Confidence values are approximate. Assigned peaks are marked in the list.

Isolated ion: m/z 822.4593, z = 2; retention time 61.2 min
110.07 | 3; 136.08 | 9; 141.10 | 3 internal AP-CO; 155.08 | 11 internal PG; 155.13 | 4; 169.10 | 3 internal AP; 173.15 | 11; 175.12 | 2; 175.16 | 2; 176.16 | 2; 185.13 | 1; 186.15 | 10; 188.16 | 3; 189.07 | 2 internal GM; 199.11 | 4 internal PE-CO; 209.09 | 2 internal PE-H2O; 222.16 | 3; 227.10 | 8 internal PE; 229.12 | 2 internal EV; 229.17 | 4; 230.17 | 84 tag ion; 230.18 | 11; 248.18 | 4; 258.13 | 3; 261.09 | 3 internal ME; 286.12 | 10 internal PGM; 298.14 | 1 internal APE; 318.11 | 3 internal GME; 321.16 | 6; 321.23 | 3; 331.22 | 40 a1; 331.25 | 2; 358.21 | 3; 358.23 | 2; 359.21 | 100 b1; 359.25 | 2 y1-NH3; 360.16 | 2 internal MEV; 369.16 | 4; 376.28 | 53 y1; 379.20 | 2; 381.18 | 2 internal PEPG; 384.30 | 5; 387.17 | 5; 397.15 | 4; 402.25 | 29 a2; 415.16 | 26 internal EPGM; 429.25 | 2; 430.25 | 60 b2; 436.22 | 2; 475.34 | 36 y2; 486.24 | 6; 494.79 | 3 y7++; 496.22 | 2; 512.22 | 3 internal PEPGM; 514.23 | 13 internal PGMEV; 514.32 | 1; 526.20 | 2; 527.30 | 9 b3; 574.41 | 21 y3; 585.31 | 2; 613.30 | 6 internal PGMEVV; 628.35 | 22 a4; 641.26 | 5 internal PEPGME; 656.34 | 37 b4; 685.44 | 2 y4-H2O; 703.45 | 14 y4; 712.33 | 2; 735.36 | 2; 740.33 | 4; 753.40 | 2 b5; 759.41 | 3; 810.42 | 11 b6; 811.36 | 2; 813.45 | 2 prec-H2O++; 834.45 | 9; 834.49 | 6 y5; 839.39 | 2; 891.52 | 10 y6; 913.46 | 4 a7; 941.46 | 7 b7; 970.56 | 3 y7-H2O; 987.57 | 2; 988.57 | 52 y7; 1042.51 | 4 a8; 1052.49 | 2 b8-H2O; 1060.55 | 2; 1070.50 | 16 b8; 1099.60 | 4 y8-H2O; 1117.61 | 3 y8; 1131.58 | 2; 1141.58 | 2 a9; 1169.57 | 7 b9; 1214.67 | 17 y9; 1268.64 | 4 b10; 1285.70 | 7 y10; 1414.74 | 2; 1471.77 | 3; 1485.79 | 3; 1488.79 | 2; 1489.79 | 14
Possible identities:
  (+229.16)-EAPEPGMEVVK(+229.16)	99%
Modifications: a TMT 6/10/11-plex tag on the N-terminus and a TMT 6/10/11-plex tag on K11
Chemical formula: C67[13C]8H124N14[15N]2O22S
Monoisotopic mass: 1642.9006 Da
Intensity explained: 82%
Bonds covered: 10 of 10
Protein match: Phosphoribosylformylglycinamidine synthase (PFAS, O15067)
Location: 441-451
Organism: Homo sapiens
Precursor neutral mass: 1642.904 Da

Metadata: The sample was sourced from Homo sapiens. enzyme=trypsin. Spectra were acquired by HCD fragmentation; the instrument was Q Exactive HF.